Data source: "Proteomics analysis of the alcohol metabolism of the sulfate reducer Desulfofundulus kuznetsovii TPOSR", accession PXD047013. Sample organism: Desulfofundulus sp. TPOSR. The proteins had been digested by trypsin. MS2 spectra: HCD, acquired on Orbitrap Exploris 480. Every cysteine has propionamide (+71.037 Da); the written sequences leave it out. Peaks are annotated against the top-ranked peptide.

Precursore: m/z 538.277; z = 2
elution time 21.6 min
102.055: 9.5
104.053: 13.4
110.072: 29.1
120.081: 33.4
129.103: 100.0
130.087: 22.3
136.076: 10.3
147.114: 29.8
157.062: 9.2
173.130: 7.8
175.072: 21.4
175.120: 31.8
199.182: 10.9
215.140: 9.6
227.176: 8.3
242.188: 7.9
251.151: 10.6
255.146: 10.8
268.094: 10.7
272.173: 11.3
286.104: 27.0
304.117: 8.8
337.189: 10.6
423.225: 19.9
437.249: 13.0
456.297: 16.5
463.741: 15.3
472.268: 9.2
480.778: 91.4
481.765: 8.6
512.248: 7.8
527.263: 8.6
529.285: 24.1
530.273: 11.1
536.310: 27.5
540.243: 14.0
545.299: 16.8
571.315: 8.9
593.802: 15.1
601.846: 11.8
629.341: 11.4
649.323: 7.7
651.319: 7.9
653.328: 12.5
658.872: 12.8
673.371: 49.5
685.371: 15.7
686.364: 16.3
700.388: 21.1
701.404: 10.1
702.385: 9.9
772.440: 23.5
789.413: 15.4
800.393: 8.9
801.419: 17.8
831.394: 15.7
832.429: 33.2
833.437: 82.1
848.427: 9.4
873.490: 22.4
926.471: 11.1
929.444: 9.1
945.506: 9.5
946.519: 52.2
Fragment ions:
- y1 +K, 147.114
- y3 +FE, 423.225
- y4 +L, 536.310
- y5 +H, 673.371
- y5²⁺, 337.189
- y6 +V, 772.440
- y7 +T, 873.490
- y7²⁺, 437.249
- b3 +DST, 304.117
- b5 +VH, 540.243
- b6 +L, 653.328
- b7 +F, 800.393
- b8 +E, 929.444
- y1-H2O, 129.103
- y1-NH3, 130.087
- b3-H2O, 286.104
- a2, 175.072
- a5, 512.248
- int HLFE, 527.263
- E immonium, 102.055
- H immonium, 110.072
- F immonium, 120.081
Possible sequences:
* DSTVHLFEK | 99%
Mods: none
Elemental formula: C48H74N12O16
Explained intensity: 41%
Cleavages seen: 7 of 8
Residues whose order the peaks leave open: D1-S2